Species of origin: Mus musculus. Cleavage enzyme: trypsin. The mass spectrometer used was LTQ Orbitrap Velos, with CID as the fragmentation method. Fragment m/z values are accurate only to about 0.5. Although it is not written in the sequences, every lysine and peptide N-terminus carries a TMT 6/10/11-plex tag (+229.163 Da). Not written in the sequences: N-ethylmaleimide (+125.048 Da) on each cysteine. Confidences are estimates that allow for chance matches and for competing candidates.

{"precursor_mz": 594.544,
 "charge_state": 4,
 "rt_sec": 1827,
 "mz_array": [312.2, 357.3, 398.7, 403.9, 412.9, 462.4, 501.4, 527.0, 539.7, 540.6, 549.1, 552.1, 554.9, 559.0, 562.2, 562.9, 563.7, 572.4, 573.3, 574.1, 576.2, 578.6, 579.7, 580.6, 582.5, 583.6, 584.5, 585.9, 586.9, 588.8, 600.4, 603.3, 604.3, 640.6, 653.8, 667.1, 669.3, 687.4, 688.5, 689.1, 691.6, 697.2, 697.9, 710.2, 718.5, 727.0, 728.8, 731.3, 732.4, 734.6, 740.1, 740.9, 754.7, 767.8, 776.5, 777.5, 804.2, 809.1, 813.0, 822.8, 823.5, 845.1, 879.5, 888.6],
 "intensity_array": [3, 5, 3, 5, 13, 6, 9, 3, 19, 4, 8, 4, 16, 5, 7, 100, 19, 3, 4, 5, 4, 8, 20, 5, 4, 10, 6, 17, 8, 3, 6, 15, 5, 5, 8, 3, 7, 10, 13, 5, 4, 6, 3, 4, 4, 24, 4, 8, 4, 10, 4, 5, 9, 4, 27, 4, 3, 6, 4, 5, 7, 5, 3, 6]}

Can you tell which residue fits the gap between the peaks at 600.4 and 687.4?
A residue mass of 87.0, that of serine (S), matches the observed gap of 87.0.

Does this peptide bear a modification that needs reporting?
No, none to report.

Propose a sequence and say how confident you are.
SLAVSHVCQCHQGELER (99%)

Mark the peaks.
[(603.3, "y5"), (731.3, "y6"), (727.0, "y10^2+"), (776.5, "y11^2+"), (501.4, "b3"), (600.4, "b4"), (687.4, "b5"), (412.9, "b6^2+"), (754.7, "b10^2+"), (734.6, "b16^3+"), (539.7, "y8-H2O^2+"), (604.3, "y5 M+1"), (732.4, "y6 M+1")]